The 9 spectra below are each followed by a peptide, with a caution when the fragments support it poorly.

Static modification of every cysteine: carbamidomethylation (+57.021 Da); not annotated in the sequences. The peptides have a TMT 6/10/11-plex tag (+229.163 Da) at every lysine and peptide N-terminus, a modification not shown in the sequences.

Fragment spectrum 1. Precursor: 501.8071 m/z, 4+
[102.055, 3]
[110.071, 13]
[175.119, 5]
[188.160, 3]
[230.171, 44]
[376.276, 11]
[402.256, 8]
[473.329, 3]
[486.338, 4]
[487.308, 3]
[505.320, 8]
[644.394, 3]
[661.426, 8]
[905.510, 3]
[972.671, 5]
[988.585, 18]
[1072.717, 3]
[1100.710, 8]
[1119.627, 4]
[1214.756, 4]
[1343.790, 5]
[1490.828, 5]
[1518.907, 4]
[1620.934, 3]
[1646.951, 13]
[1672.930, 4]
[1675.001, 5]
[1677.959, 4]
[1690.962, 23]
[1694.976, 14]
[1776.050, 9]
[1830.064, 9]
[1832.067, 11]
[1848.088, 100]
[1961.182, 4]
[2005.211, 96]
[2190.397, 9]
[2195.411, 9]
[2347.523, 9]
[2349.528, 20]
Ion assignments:
- y1, 376.276
- y2, 505.320
- y3, 661.426
- b2, 402.256
- b5^2, 486.338
- b6, 1100.710
- b7, 1214.756
- b8, 1343.790
- y2-18, 487.308
- y3-17, 644.394
- a3, 473.329
- a6, 1072.717
- immonium E, 102.055
- whole tag, 230.171
Proposed peptide: TAVIKENEREK (prob. 90%)
From protein: STE20-like serine/threonine-protein kinase (SLK, Q9H2G2); Position in protein: 416-426; Residues whose order the peaks leave open: T1-A2, V3-K5

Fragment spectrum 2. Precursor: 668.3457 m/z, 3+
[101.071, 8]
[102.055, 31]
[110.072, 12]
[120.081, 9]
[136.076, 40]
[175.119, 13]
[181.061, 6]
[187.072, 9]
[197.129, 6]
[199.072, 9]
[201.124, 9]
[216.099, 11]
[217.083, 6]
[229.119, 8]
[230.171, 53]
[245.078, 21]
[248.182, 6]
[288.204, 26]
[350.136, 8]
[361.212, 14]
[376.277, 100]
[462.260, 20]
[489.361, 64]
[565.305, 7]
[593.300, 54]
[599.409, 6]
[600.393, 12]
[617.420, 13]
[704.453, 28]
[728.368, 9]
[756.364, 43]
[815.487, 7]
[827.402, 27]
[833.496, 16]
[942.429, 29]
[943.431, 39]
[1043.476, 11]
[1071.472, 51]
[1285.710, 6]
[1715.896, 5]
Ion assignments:
- y1, 376.277
- y2, 489.361
- y3, 617.420
- y4, 704.453
- y5, 833.496
- b1, 361.212
- b2, 462.260
- b3, 593.300
- b4, 756.364
- b5, 827.402
- b6, 942.429
- b7, 1071.472
- y3-18, 599.409
- y3-17, 600.393
- y5-18, 815.487
- a3, 565.305
- a4, 728.368
- a7, 1043.476
- internal-AD, 187.072
- internal-ES-18, 199.072
- internal-EV-28, 201.124
- internal-SQ, 216.099
- internal-ES, 217.083
- internal-EV, 229.119
- internal-DE, 245.078
- internal-YAD, 350.136
- immonium Q, 101.071
- immonium E, 102.055
- immonium Y, 136.076
- whole tag, 230.171
Proposed peptide: MTMYADEVESQLK (prob. 99%)
From protein: Nuclear cap-binding protein subunit 3 (NCBP3, Q53F19); Position in protein: 422-434; Residues whose order the peaks leave open: none

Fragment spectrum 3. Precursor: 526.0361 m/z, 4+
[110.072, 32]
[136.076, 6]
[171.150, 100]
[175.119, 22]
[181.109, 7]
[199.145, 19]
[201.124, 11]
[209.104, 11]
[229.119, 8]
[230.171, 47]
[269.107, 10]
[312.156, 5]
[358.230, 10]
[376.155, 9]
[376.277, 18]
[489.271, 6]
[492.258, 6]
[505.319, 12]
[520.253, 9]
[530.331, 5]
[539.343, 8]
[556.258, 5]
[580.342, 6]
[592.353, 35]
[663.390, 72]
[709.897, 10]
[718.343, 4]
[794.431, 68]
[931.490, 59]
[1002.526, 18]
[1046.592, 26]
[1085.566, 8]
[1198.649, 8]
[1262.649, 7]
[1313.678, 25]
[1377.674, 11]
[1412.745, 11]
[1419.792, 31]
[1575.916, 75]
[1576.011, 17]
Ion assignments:
- y1, 376.277
- y2, 539.343
- b1, 358.230
- b2, 489.271
- b4, 718.343
- immonium Y, 136.076
- whole tag, 230.171
Proposed peptide: QMNDEKTAADYK (prob. 90%)
From protein: Ubiquitin-like protein NEDD8 (NEDD8, Q15843); Position in protein: 49-60; Residues whose order the peaks leave open: N3-D4, E5-D10

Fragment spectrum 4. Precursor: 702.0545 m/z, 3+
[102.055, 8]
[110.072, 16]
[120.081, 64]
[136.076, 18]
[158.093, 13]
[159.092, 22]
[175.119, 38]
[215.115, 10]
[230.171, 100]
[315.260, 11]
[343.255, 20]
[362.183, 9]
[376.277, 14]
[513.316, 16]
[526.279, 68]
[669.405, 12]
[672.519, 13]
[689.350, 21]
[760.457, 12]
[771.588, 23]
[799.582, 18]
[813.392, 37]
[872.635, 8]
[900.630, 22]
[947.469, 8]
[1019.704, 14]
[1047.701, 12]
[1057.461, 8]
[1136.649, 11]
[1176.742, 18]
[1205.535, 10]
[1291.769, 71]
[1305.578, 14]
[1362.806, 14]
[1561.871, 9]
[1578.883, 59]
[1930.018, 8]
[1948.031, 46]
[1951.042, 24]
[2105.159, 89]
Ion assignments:
- y1, 175.119
- y4, 526.279
- y7, 813.392
- y9, 1057.461
- y11, 1305.578
- b1, 343.255
- b3, 799.582
- b4, 900.630
- b5, 1047.701
- b6, 1176.742
- b7, 1291.769
- b8, 1362.806
- b10, 1578.883
- y1-17, 158.093
- y2-17, 215.115
- y3-17, 362.183
- a1, 315.260
- a2, 672.519
- a3, 771.588
- a4, 872.635
- a5, 1019.704
- immonium E, 102.055
- immonium F, 120.081
- whole tag, 230.171
Proposed peptide: LKVTFEDATDFFGR (prob. 99%)
From protein: Nuclear receptor 2C2-associated protein (NR2C2AP, Q86WQ0); Position in protein: 113-126; Residues whose order the peaks leave open: K2-V3, T9-D10, F11-G13

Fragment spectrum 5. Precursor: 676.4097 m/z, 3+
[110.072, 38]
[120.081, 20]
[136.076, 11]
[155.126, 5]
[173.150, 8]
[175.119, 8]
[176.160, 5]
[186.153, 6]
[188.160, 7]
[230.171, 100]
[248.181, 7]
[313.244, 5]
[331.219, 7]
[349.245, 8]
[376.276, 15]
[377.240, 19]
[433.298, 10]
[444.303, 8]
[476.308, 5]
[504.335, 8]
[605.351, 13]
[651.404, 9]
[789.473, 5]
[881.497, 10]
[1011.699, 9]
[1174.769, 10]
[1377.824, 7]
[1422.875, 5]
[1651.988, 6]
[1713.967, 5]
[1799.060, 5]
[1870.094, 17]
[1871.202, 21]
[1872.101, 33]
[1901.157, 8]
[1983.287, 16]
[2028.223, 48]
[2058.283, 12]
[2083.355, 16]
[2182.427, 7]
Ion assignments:
- y1, 376.276
- y2, 433.298
- y3, 504.335
- y4, 651.404
- y6, 881.497
- y9, 1422.875
- b1, 377.240
- b2, 476.308
- b3, 605.351
- b5, 789.473
- a1, 349.245
- immonium F, 120.081
- whole tag, 230.171
Proposed peptide: FVEALKTEFAGK (prob. 99%)
From protein: Phosphomannomutase 1 (PMM1, Q92871); Position in protein: 166-177; Residues whose order the peaks leave open: A4-L5, T7-E8

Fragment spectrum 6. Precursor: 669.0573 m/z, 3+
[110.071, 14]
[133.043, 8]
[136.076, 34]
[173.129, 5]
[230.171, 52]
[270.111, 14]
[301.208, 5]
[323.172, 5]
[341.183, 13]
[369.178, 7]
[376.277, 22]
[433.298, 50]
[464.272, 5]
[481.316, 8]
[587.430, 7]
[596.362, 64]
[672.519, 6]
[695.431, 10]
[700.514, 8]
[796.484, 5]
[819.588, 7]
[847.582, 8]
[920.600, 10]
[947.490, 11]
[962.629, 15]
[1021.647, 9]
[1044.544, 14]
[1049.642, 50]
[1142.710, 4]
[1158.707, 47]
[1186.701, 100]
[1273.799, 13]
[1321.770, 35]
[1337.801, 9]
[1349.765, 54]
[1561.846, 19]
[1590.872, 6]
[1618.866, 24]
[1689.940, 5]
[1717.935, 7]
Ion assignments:
- y1, 376.277
- y6, 947.490
- y7, 1044.544
- b1, 587.430
- b2, 700.514
- b3, 847.582
- b4^2, 481.316
- a2, 672.519
- a3, 819.588
- whole tag, 230.171
Proposed peptide: KLFNPPEESEK (prob. 90%)
From protein: COX assembly mitochondrial protein 2 homolog (CMC2, Q9NRP2); Position in protein: 69-79; Residues whose order the peaks leave open: P6-E10

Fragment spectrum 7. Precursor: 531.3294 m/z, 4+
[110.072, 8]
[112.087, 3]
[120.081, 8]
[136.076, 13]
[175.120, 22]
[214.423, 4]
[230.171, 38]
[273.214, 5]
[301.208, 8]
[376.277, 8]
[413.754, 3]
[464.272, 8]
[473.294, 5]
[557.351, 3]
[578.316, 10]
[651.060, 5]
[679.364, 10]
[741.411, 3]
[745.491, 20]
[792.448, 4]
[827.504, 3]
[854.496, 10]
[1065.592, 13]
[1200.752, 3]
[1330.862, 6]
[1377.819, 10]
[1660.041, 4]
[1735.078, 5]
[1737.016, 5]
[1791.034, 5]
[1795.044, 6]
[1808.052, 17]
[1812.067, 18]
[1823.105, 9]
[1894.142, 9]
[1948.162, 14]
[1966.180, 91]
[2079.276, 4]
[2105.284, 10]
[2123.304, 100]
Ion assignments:
- y1, 175.120
- y4, 745.491
- y7, 1330.862
- b1, 301.208
- b2, 464.272
- b3, 578.316
- b4, 679.364
- b5, 792.448
- b8, 1377.819
- b9, 1735.078
- y6-17, 1200.752
- a1, 273.214
- immonium R-17, 112.087
- immonium Y, 136.076
- whole tag, 230.171
Proposed peptide: AYNTLIKDKVNR (prob. 99%)
From protein: Carnitine O-acetyltransferase (CRAT, P43155); Position in protein: 262-273; Residues whose order the peaks leave open: I6-D8, V10-N11

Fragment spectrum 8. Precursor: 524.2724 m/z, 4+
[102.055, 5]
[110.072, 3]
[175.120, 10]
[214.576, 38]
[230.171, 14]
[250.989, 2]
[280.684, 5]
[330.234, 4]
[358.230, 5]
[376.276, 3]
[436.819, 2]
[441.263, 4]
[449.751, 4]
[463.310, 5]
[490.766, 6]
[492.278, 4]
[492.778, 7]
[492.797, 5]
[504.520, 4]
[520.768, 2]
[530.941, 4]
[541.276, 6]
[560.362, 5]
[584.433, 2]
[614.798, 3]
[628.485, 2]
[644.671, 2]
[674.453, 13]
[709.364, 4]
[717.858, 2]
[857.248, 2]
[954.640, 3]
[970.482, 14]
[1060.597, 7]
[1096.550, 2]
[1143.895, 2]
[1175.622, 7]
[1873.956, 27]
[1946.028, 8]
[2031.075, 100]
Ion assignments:
- y1, 175.120
- y4, 674.453
- y7, 1060.597
- y8, 1175.622
- b1, 358.230
- b2-64, 441.263
- b6-64, 970.482
- a1, 330.234
- immonium E, 102.055
- whole tag, 230.171
Proposed peptide: QM[Oxidation]REEDQEEAAKR (prob. 90%)
From protein: Ribosome biogenesis regulatory protein homolog (RRS1, Q15050); Position in protein: 291-303; Residues whose order the peaks leave open: M2-E5, Q7-E9, A10-K12

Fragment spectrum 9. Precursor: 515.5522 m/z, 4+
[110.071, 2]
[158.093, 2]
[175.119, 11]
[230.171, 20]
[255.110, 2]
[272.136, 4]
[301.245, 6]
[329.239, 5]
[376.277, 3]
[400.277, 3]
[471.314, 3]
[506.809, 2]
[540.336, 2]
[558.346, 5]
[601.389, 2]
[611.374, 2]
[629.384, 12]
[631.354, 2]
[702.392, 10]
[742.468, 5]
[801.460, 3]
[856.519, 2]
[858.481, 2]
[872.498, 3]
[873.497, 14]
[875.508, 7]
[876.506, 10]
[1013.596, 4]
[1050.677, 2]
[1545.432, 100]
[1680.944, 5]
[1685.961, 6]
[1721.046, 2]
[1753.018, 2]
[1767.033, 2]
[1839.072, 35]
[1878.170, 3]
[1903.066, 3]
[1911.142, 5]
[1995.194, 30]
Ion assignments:
- y1, 376.277
- y5, 1050.677
- whole tag, 230.171
Proposed peptide: DKM[Oxidation]CSMVKK (prob. 80%); alternatively DKMCSM[Oxidation]VKK (prob. 10%)
The site of the modification is ambiguous.
From protein: Small ribosomal subunit protein eS1 (RPS3A, P61247); Position in protein: 108-116

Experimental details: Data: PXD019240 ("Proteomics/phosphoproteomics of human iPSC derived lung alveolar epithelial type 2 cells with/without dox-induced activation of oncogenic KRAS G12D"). The material is from Homo sapiens. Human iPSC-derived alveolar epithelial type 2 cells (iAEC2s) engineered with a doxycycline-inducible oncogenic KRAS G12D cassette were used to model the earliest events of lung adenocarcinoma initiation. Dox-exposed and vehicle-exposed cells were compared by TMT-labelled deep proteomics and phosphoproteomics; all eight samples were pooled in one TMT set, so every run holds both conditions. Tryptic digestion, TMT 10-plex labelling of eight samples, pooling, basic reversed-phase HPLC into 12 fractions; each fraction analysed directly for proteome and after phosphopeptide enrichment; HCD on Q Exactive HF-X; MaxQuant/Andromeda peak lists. Protease for the digest: trypsin. Instrument = Q Exactive HF-X. Fragments with a clear isotope pattern were recalculated as singly charged ions.